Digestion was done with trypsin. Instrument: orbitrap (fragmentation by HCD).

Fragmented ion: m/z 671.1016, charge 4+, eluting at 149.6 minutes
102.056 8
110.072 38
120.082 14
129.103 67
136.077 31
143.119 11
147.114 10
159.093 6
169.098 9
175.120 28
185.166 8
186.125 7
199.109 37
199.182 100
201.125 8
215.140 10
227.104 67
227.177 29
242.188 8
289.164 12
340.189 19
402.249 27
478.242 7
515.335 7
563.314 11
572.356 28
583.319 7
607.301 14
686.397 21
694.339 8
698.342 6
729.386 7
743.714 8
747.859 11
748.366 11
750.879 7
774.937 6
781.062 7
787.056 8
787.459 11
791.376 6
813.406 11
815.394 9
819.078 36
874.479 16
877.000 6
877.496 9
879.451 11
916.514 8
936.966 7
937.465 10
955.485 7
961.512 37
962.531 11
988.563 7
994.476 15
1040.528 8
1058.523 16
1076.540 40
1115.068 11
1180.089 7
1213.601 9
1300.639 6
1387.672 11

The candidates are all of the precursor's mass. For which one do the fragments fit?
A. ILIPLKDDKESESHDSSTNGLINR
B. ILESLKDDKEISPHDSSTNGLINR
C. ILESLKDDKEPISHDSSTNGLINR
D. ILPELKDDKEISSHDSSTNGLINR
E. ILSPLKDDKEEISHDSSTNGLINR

Option D: ILPELKDDKEISSHDSSTNGLINR. Matched b and y fragment ions: 14 for A, 13 for B, 14 for C, 24 for D and 14 for E.

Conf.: secure, 99%
Interpreted peaks: y1 175.120; y2 289.164; y3 402.249; y4 515.335; y5 572.356; y6 686.397; y8 874.479; y9 961.512; y10 1076.540; y11 1213.601; y11^2 607.301; y12 1300.639; y13 1387.672; y13^2 694.339; y14^2 750.879; y15^2 815.394; y16^2 879.451; y17^2 936.966; y18^2 994.476; y19^2 1058.523; y20^2 1115.068; y20^3 743.714; y22^3 819.078; b2 227.177; a2 199.182; int. PE-CO 199.109; int. IS 201.125; int. PE 227.104; int. LK 242.188; int. LPE 340.189; int. PELKDD 698.342; Imm-E 102.056; Imm-H 110.072; y17^2 isotope 937.465